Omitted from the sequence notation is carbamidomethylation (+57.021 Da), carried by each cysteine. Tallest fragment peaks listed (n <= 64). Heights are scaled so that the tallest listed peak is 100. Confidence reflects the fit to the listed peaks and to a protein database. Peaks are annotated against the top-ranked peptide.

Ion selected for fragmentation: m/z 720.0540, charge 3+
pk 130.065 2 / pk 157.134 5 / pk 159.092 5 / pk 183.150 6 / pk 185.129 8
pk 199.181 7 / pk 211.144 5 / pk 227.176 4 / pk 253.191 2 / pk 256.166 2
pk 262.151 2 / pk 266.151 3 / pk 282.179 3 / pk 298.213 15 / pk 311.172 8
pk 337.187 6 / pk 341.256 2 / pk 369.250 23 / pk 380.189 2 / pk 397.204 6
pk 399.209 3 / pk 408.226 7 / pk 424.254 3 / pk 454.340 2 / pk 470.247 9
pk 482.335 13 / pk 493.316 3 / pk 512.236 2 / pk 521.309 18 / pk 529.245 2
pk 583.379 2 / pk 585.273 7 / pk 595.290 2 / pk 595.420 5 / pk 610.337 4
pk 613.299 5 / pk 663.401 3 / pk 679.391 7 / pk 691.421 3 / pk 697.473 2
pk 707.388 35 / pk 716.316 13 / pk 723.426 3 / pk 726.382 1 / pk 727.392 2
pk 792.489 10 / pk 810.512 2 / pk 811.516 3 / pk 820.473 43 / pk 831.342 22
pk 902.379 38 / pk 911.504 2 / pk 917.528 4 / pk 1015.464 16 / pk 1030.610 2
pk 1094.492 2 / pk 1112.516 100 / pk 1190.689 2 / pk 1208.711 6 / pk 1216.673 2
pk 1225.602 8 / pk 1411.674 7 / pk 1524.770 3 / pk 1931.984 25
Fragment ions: 1112.516 -> y10, 902.379 -> y8, 1931.984 -> y18, 831.342 -> y7, 521.309 -> int(PPAAAL), 1015.464 -> y9, 716.316 -> y6, 470.247 -> y4, 311.172 -> int(PAAA), 1225.602 -> y11, 185.129 -> int(AL), 199.181 -> a2, 1411.674 -> y12, 408.226 -> int(PPAAA), 585.273 -> y5, 183.150 -> int(LP-CO), 337.187 -> int(PPAA), 159.092 -> immonium W, 157.134 -> int(AL-CO), 211.144 -> int(LP), 613.299 -> y11²⁺, 227.176 -> b2, 610.337 -> int(PAAALW), 266.151 -> int(PPA), 399.209 -> y3, 1524.770 -> y13, 424.254 -> int(PAAAL), 256.166 -> int(AAL), 262.151 -> y2
Candidate: LLPPAAALWLPLADMDAHSR (prob. 99%)
Modified residues: none; Formula: C99H156N26O26S; Theoretical neutral mass: 2157.1405 Da; Error: -0.1 ppm; Matched intensity: 61%; Bond coverage: 13 of 19; Protein match: WD repeat and HMG-box DNA-binding protein 1 (LOC113502160, A0A7E5WFA3); Protein's organism: Trichoplusia ni; Precursor neutral mass: 2157.140 Da; Residues whose order the peaks leave open: P3-A7, S19-R20

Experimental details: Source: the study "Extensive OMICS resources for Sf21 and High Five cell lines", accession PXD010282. Species listed for the study: Spodoptera frugiperda and Trichoplusia ni. Conditions of this sample: strain: High Five; material: cells; extract: tryptic peptides, high pH reversed-phase prefractionated; method: MaxQuant Andromeda peak list, HCD FTMS. Cleavage enzyme: trypsin. Fragments with a clear isotope pattern were recalculated as singly charged ions.